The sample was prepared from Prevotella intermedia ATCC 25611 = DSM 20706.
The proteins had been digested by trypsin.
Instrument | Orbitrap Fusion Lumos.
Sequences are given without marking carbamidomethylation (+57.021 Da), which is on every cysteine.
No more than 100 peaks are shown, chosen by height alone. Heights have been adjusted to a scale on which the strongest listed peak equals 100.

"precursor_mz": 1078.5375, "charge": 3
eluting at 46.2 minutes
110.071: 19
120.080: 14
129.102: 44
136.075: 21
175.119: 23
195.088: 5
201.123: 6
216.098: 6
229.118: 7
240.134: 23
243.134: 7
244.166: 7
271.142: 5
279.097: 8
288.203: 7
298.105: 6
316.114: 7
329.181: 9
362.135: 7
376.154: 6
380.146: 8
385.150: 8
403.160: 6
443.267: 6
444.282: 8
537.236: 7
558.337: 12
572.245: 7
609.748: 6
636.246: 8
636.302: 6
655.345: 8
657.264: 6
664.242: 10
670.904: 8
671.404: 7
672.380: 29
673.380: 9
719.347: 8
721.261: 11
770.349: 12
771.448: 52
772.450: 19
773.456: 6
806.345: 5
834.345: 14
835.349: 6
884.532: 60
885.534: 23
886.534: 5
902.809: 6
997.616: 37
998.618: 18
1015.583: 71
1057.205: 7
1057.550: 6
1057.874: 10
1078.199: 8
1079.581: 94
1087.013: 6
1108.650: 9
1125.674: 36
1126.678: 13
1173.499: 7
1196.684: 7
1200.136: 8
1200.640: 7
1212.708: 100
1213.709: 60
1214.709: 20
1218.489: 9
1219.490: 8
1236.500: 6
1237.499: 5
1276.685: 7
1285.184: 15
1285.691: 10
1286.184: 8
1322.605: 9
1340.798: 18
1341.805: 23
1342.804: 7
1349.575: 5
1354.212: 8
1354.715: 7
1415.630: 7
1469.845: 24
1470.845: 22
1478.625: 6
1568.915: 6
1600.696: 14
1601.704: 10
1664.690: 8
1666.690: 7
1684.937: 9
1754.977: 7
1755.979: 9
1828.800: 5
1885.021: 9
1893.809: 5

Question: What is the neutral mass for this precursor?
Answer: From (m/z − 1.00728) × 3 we get 3232.591 Da.

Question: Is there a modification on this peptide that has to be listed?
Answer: No, none.

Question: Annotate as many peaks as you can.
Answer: y1 +R = 175.119, y2 +I = 288.203, y5 +GNV = 558.337, y6 +N = 672.380, y7 +V = 771.448, y8 +I = 884.532, y9 +L = 997.616, y10 +Q = 1125.674, y11 +S = 1212.708, y12 +K = 1340.798, y12 2+ = 670.904, y13 +E = 1469.845, y14 +V = 1568.915, y16 +AD = 1754.977, b2 +YD = 279.097, b3 +T = 380.146, y10-NH3 = 1108.650, y22-NH3 2+ = 1200.136, y24-NH3 2+ = 1285.184, b3-H2O = 362.135, internal HG = 195.088, internal VE-CO = 201.123, internal SQ = 216.098, internal VE = 229.118, internal IE = 243.134, internal VNG = 271.142, internal EAD-H2O = 298.105, internal EAD = 316.114, internal SQL = 329.181, H immonium = 110.071, F immonium = 120.080, Y immonium = 136.075, y12 2+ isotope = 671.404, y6 isotope = 673.380, y7 isotope = 772.450, y7 2nd isotope = 773.456, y8 isotope = 885.534, y8 2nd isotope = 886.534, y9 isotope = 998.618, y10 isotope = 1126.678, y22-NH3 2+ isotope = 1200.640, y11 isotope = 1213.709, y11 2nd isotope = 1214.709, y24-NH3 2+ isotope = 1285.691, y24-NH3 2+ 2nd isotope = 1286.184, y12 isotope = 1341.805, y12 2nd isotope = 1342.804, y13 isotope = 1470.845, y16 isotope = 1755.979

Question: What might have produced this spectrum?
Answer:
* YDTMHGIFNGTIEADVEKSQLIVNGNVIR 90%

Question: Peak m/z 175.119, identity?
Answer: The ion y1 accounts for m/z 175.119: the last residue (R), charge 1+.